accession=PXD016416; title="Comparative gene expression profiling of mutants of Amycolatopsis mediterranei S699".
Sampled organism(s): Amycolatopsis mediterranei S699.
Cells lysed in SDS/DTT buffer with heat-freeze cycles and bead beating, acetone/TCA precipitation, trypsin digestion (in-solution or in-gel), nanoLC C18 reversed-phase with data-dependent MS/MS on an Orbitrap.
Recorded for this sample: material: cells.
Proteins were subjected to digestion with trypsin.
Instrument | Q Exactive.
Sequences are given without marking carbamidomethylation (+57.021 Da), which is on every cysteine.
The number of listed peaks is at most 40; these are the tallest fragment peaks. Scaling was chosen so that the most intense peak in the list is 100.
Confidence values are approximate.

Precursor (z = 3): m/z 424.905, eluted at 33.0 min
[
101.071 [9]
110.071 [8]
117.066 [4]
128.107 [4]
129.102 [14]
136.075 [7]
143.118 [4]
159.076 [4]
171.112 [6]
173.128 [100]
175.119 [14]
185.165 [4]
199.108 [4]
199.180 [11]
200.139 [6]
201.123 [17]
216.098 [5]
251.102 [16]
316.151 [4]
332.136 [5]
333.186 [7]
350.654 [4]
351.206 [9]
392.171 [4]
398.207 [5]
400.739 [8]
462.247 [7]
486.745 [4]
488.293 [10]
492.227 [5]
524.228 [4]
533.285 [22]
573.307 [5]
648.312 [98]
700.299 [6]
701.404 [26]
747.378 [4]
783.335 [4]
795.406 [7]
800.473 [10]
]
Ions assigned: 488.293 y4, 701.404 y7 +GGV, 351.206 y7 2+, 800.473 y8 +V, 400.739 y8 2+, 129.102 y1-H2O, 117.066 a2
Interpretation: SGTNIVGGVNARK
ID confidence: high, 90%
Mods: none
Molecular formula: C52H93N19O18
Calculated monoisotopic mass: 1271.6946 Da
Share of listed intensity explained: 16%
Cleavages seen: 3 of 12
From protein: Succinate--CoA ligase [ADP-forming] subunit alpha (sucD, A0A9R0U686)
Neutral mass: 1271.693 Da